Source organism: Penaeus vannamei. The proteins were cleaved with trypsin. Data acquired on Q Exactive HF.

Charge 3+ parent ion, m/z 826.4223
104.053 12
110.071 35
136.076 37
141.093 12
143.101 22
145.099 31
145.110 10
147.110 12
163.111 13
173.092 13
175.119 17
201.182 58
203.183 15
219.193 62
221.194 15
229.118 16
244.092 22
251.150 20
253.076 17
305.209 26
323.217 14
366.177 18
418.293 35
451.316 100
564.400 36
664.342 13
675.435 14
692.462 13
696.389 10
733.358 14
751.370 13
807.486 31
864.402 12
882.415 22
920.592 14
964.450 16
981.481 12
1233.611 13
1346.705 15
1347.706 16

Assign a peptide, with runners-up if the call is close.
LHDINASMVEDQGFLDQLK(itraq8) (confidence 99%)

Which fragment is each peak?
immonium M at 104.053; immonium H at 110.071; int. DI at 229.118; int. DQ at 244.092; b(2) at 251.150; b(3) at 366.177; y(1) at 451.316; y(2) at 564.400; b(6) at 664.342; y(3)-NH3 at 675.435; y(3) at 692.462; b(7)-H2O at 733.358; b(7) at 751.370; y(4) at 807.486; b(8)-H2O at 864.402; b(8) at 882.415; b(9)-NH3 at 964.450; b(9) at 981.481

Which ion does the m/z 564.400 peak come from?
What appears at m/z 564.400 is y(2), namely the last 2 residues (LK), charge 1+.

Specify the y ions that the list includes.
y1, y2, y3 and y4.